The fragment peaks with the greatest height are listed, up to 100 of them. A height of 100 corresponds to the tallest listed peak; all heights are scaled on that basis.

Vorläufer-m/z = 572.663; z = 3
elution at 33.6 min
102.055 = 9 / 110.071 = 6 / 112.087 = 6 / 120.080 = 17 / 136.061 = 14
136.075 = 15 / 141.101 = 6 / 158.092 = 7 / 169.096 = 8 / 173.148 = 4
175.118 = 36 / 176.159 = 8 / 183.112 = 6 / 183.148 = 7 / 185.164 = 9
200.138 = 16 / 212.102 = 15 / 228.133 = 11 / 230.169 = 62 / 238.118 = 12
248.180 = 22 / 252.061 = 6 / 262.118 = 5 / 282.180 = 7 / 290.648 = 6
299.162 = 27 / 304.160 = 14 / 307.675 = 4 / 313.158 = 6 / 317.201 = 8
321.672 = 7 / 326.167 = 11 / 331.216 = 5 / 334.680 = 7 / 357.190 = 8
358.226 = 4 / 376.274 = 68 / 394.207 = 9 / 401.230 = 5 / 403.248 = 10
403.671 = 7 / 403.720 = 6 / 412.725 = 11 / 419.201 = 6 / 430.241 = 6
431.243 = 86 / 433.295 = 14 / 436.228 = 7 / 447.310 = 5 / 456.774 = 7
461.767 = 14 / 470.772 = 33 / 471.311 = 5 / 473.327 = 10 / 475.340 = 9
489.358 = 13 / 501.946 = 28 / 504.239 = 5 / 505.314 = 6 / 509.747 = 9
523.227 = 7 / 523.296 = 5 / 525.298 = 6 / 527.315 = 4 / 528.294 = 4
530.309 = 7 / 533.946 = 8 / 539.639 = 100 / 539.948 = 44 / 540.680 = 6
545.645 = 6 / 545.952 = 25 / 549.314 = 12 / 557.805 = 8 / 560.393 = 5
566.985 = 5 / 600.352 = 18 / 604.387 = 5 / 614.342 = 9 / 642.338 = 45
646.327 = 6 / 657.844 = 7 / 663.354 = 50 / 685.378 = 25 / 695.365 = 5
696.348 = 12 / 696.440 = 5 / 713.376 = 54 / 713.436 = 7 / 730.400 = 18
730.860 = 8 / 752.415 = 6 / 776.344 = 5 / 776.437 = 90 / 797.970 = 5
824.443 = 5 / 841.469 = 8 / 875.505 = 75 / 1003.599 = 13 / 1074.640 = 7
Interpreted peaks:
m/z 175.118: y1
m/z 436.228: y3
m/z 549.314: y4
m/z 663.354: y5
m/z 776.437: y6
m/z 875.505: y7
m/z 841.469: b6
m/z 470.772: b7 2+
m/z 527.315: b8 2+
m/z 158.092: y1-NH3
m/z 419.201: y3-NH3
m/z 646.327: y5-NH3
m/z 824.443: b6-NH3
m/z 412.725: b6-NH3 2+
m/z 461.767: b7-H2O 2+
m/z 566.985: precursor-NH3 3+
m/z 112.087: imm. R-NH3
m/z 120.080: imm. F
m/z 230.169: intact tag
Matches:
* SNPNAK[+229.1629]VINLNFR	99%
Modifications: a TMT 6/10/11-plex tag on K6
Molecular formula: C73[13C]4H127N22[15N]O21
Intensity explained: 29%
Bonds covered: 6 of 12
Species: Clostridium acetobutylicum

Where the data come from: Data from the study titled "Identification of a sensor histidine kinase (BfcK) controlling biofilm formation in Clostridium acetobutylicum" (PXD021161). The sample was taken from Clostridium acetobutylicum. Phosphoproteomic comparison of Clostridium acetobutylicum strains, including a histidine kinase (bfcK) disruptant that loses biofilm formation, grown in P2 medium. Cells were sampled at 12 h (exponential) and 36 h (solventogenesis) and analysed by TMT-labelled proteomics and phosphoproteomics. Conditions of this sample: medium: P2 fermentation medium. Enzyme used for proteolysis: trypsin. Setup: Q Exactive, HCD.